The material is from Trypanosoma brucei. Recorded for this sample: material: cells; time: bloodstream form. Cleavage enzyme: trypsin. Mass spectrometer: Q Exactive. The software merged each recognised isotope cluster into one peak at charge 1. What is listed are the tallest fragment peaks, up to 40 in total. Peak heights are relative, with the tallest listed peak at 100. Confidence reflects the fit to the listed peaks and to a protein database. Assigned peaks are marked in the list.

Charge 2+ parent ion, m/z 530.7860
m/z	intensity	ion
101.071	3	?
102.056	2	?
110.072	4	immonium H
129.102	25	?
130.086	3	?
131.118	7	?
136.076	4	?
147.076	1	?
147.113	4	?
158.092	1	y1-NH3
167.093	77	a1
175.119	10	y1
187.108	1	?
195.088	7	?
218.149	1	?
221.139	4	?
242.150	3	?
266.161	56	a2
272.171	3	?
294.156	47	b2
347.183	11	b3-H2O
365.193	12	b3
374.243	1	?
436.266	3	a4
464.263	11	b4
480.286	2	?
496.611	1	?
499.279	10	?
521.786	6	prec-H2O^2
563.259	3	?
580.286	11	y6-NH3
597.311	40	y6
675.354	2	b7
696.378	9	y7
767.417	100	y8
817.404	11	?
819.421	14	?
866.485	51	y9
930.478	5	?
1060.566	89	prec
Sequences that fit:
1) H[+57.0215]VAVPGGPNR (0.85)
Molecular formula: C45H73N17O13
Error: +0.1 ppm
Share of listed intensity explained: 82%
Bond coverage: 6 of 9
Neutral mass: 1059.557 Da